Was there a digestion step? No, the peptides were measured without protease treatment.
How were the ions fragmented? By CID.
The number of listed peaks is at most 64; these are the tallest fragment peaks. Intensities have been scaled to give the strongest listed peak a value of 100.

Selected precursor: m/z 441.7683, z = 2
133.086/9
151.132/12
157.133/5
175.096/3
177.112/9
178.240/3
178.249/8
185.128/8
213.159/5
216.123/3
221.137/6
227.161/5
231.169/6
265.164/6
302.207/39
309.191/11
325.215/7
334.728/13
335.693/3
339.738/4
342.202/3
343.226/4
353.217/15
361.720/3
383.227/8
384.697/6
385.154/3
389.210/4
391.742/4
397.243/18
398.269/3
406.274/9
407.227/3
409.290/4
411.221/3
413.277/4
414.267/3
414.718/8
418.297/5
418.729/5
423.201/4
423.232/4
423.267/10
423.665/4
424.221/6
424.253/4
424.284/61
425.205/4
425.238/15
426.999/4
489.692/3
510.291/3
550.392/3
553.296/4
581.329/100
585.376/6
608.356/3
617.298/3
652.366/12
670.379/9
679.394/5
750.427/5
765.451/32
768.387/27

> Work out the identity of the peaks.
ion	m/z
y2 +LV	231.17
y3 +A	302.21
y7	670.38
b2 +VL	213.16
b5 +PEA	510.29
b6 +A	581.33
b7 +A	652.37
b8 +L	765.45
internal LPEA	411.22
internal PEAAAL	553.30

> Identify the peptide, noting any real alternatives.
#1 VLPEAAALV (near certain)

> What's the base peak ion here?
m/z 581.329 = b6; the first 6 residues (VLPEAA), charge 1+.

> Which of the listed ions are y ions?
y2, y3 and y7.